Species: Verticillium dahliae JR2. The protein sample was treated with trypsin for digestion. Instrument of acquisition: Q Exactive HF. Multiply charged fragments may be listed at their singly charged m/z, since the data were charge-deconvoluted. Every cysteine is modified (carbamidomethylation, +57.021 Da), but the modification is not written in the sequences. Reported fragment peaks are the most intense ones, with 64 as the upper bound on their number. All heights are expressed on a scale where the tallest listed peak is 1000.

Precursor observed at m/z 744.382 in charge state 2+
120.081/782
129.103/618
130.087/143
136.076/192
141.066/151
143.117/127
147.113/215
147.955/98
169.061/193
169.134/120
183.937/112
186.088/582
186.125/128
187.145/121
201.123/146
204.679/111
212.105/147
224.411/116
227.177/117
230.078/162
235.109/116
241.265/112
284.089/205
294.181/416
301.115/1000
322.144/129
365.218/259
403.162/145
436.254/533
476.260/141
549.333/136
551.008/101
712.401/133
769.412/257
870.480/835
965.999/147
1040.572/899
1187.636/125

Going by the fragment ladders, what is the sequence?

Since the precursor at m/z 744.382 has charge 2+, its neutral mass is 1486.749 Da.

From a start of water plus a proton (19.018), the y ions read from the C-terminal end:
y1 147.113: +128.095 = K
y2 294.181: +147.068 = F
y3 365.218: +71.037 = A
y4 436.254: +71.036 = A
y5 549.333: +113.079 = L/I
y6 712.401: +163.068 = Y
y7 769.412: +57.011 = G
y ion 1040.572: +271.160 = a gap, not read here
y ion 1187.636: +147.064 = F
Step from the last y ion to MH+: 300.12 = a mass that would fit H + Y, or N + W

b series read N-terminus first; origin at a proton (1.007):
b2 186.088: +185.081 = a mass that would fit A + N, or G + Q
b3 301.115: +115.027 = D

Putting the steps together: [185.081 Da]DF[271.160 Da]GYLAAFK. This is not a full sequence. L is written for L/I.

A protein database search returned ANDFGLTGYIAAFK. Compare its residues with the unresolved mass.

AN accounts for the 185.081 gap (calc. 185.080).
GLT accounts for the 271.160 gap (calc. 271.153).
The peptide's calculated mass is 1486.746 Da.

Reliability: very strong
Explained peaks: 120.081 -> Imm-F, 129.103 -> y1-H2O+, 130.087 -> y1-NH3+, 136.076 -> Imm-Y, 147.113 -> y1+, 169.061 -> b2-NH3+, 186.088 -> b2+, 230.078 -> int ND, 284.089 -> b3-NH3+, 294.181 -> y2+, 301.115 -> b3+, 365.218 -> y3+, 436.254 -> y4+, 549.333 -> y5+, 712.401 -> y6+, 769.412 -> y7+, 870.480 -> y8+, 1040.572 -> y10+, 1187.636 -> y11+